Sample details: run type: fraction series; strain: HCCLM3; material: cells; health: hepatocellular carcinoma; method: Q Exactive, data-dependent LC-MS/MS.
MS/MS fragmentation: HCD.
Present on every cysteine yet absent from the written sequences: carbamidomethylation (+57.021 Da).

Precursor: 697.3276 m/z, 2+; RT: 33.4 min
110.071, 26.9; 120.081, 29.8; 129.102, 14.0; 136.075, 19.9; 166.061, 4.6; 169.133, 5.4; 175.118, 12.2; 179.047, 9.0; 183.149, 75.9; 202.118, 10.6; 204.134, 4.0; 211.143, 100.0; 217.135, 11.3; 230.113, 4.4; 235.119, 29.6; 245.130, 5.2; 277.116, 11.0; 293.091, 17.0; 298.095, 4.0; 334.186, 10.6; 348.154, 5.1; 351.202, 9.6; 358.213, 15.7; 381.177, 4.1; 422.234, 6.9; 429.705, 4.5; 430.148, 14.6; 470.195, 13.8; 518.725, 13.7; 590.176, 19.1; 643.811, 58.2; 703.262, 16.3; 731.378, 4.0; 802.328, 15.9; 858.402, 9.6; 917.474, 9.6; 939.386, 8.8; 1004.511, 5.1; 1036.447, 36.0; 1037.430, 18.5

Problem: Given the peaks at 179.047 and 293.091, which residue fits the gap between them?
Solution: Observed difference: 114.044. Matching residue: asparagine (N). Residue mass: 114.043.

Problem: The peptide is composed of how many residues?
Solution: Residues: 11.

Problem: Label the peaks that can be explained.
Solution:
179.05,y1
293.09,y2
430.15,y3
590.18,y4
703.26,y5
802.33,y6
939.39,y7
470.20,y7^2+
1036.45,y8
518.73,y8^2+
211.14,b2
358.21,b3
183.15,a2
217.14,int(FP-CO)
235.12,int(PH)
245.13,int(FP)
298.10,int(CH)
334.19,int(PHV)
110.07,H immonium
120.08,F immonium

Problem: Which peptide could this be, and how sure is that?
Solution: PLFPHVLCHNC
Estimated probability: 99%

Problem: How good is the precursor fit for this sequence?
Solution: The calculated m/z equals 697.3288; accordingly, the error equals -1.8 ppm.

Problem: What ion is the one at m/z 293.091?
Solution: The identity of the m/z 293.091 peak is y2: the last 2 residues (NC), charge 1+.

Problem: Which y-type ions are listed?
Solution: y1, y2, y3, y4, y5, y6, y7 and y8.